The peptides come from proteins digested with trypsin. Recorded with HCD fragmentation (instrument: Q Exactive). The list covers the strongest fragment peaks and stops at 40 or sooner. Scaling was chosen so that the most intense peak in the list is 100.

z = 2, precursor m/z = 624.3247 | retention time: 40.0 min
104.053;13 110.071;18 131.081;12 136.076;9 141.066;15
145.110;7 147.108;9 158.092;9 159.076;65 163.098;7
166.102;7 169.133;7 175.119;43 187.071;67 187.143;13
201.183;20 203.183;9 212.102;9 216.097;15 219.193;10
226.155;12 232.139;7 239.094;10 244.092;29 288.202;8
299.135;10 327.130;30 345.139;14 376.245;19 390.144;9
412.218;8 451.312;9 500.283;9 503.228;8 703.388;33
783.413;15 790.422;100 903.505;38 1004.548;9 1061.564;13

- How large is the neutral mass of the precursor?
  From (m/z − 1.00728) × 2 we get 1246.635 Da.

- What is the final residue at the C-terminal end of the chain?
  That is arginine (R).

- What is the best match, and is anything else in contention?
  DAGTISGMNILR
Confidence in the match: secure
Also possible: nothing close

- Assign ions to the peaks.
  [(104.053, "immonium M"), (158.092, "y1-NH3"), (159.076, "a2"), (175.119, "y1"), (187.071, "b2"), (216.097, "a3"), (244.092, "b3"), (288.202, "y2"), (327.130, "b4-H2O"), (345.139, "b4"), (390.144, "internal SGMN"), (703.388, "y6"), (790.422, "y7"), (903.505, "y8"), (1004.548, "y9"), (1061.564, "y10")]

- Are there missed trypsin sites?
  Missed sites: 0.

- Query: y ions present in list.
  y1, y2, y6, y7, y8, y9 and y10.

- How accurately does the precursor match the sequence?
  That is an error of +0.7 ppm, since the calculated m/z is 624.3243.